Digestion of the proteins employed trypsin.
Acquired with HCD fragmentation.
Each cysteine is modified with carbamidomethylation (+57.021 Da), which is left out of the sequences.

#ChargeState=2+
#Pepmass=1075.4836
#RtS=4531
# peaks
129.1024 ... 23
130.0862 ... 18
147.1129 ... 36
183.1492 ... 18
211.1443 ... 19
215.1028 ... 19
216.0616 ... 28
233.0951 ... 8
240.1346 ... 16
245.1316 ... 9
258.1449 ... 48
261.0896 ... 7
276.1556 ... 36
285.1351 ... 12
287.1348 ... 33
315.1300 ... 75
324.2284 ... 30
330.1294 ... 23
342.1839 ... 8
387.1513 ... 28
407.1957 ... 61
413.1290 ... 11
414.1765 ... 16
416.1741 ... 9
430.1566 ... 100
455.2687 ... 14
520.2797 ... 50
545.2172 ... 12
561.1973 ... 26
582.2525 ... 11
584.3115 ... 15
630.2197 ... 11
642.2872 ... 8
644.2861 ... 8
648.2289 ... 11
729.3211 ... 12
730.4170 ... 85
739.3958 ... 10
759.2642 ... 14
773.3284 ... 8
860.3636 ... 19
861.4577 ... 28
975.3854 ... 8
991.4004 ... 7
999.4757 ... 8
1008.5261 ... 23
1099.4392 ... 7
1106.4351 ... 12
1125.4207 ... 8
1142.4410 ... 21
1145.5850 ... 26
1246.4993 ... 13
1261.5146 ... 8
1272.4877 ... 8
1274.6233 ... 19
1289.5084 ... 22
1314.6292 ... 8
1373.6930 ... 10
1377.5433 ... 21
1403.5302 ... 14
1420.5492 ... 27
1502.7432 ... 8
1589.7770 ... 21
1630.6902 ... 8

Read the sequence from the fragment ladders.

Precursor m/z 1075.4836, charge 2+, neutral mass 2148.953 Da.

The y series is read from the C-terminus and starts from water plus a proton (19.018):
y1 147.1129: +128.0951 = K
y2 276.1556: +129.0427 = E
y3 407.1957: +131.0401 = M
y4 520.2797: +113.0840 = L/I
y6 730.4170: +210.1373 = a gap that fits L/I + P (order open)
y7 861.4577: +131.0407 = M
y8 1008.5261: +147.0684 = F
y9 1145.5850: +137.0589 = H
y10 1274.6233: +129.0383 = E
y11 1373.6930: +99.0697 = V
y12 1502.7432: +129.0502 = E
y13 1589.7770: +87.0338 = S
Taking the last y ion from MH+ leaves 560.18 = a gap, left open

In the b series, reading runs from the N-terminus and begins at a proton (1.007):
b 216.0616: +215.0543 = a gap, left open
b 315.1300: +99.0684 = V
b 430.1566: +115.0266 = D
b 561.1973: +131.0407 = M
b 648.2289: +87.0316 = S
b 1142.4410: +494.2121 = a gap, left open
b 1289.5084: +147.0674 = F
b 1420.5492: +131.0408 = M
b 1630.6902: +210.1410 = a gap that fits L/I + P (order open)

These singly charged ions give only part of the sequence: (215.0543 Da)VDMSEVEHFM(210.1410 Da)LMEK. Read L as L or I.

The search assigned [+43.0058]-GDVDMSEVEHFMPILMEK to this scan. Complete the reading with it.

- [+43.0058]-GD: calculated 215.054, observed 215.0543
- PI: calculated 210.137, observed 210.1410
Its calculated mass is 2148.953 Da, and the precursor gives 2148.953.

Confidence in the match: firm
What each peak is:
430.16	b4
730.42	y6
315.13	b3
407.20	y3
520.28	y4
258.14	y2-18
276.16	y2
147.11	y1
287.13	a3
324.23	internal PIL
216.06	b2
861.46	y7
1420.55	b12
561.20	b5
1145.59	y9
330.13	internal DVD
1008.53	y8
129.10	y1-18
1289.51	b11
1589.78	y13
1142.44	b10
1274.62	y10
211.14	internal PI
215.10	internal DV
183.15	internal PI-28
130.09	y1-17
414.18	internal EHF
584.31	internal PILME
759.26	b7-18
455.27	internal MPIL
545.22	internal EHFM
285.14	internal HF
630.22	b6-18
648.23	b6
1373.69	y11
416.17	internal HFM
245.13	internal LM
1502.74	y12
342.18	internal MPI
1630.69	b14
1261.51	a11
233.10	internal ME-28
261.09	internal ME